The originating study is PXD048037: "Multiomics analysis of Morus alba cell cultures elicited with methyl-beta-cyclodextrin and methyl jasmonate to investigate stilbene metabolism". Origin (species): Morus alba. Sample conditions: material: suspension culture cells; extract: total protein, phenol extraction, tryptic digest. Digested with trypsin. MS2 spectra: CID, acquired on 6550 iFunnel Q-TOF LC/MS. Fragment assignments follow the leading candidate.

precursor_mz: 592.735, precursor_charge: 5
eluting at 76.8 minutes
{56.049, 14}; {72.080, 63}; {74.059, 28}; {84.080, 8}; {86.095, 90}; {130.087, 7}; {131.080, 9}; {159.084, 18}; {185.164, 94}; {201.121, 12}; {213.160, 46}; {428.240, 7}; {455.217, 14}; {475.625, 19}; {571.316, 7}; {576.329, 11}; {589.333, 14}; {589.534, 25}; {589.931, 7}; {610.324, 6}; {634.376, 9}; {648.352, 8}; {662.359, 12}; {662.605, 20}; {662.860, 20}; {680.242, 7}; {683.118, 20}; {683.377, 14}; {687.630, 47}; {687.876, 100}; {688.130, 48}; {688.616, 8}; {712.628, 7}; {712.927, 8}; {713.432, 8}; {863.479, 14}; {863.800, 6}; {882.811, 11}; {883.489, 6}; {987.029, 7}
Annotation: 74.059 y(1)^2; 712.927 y(13)^2; 475.625 y(13)^3; 863.479 y(15)^2; 863.800 y(23)^3; 882.811 y(24)^3; 213.160 b(2); 428.240 b(5); 455.217 b(9)^2; 130.087 y(1)-NH3; 185.164 a(2); 589.333 precursor-NH3^5; 201.121 int(VT); 72.080 immonium V; 84.080 immonium K-NH3; 86.095 immonium L/I; 589.534 precursor-NH3^5 isotope; 713.432 y(13)^2 isotope
Likeliest peptide: LVTGGTENHLVLWDLRPLGLTGNKVEK
Posterior probability: 0.90
PTMs: none
Formula: C133H219N37O39
Calculated mass: 2958.6291 Da
Backbone bonds with an ion: 8 of 26
Protein match: Serine hydroxymethyltransferase (L484_026837, W9RUJ2)
Residues: 336-362
Observed mass: 2958.639 Da